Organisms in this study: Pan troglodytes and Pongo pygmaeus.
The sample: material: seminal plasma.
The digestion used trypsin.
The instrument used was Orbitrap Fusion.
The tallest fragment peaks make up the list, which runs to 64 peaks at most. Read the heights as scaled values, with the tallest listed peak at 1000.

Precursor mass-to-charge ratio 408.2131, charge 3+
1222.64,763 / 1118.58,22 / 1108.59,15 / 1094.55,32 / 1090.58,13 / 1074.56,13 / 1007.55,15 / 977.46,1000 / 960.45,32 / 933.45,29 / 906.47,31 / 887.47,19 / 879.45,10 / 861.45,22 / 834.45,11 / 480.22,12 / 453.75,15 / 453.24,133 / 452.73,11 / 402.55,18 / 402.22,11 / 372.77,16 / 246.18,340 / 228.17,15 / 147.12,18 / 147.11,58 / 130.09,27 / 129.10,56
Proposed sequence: no peptide assigned
Neutral mass: 1221.617 Da